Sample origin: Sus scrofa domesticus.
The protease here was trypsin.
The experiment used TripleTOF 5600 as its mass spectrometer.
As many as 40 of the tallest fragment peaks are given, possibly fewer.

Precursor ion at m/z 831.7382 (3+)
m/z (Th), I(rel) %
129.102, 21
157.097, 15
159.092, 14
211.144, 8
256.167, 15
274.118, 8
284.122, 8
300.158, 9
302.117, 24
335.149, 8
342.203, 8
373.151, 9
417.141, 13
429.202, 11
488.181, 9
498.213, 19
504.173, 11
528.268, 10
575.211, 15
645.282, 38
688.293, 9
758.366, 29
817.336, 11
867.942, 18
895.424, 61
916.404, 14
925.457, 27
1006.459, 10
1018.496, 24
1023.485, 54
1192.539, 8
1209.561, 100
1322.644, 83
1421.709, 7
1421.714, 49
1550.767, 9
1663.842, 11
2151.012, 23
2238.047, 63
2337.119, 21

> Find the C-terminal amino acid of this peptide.
Residue: arginine (R).

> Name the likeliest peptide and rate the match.
GVVSDWDALEVLWQHLFYC(cam)R (0.99)

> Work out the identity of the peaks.
335.149 -> y2; 498.213 -> y3; 645.282 -> y4; 758.366 -> y5; 895.424 -> y6; 1023.485 -> y7; 1209.561 -> y8; 1322.644 -> y9; 1421.714 -> y10; 1550.767 -> y11; 1663.842 -> y12; 867.942 -> y13++; 925.457 -> y14++; 1018.496 -> y15++; 2151.012 -> y16; 2238.047 -> y17; 2337.119 -> y18; 157.097 -> b2; 256.167 -> b3; 1006.459 -> y7-NH3; 1192.539 -> y8-NH3; 129.102 -> a2; 300.158 -> int(DAL); 342.203 -> int(LEV); 373.151 -> int(WDA); 417.141 -> int(DWD); 488.181 -> int(DWDA); 504.173 -> int(SDWD); 159.092 -> immonium W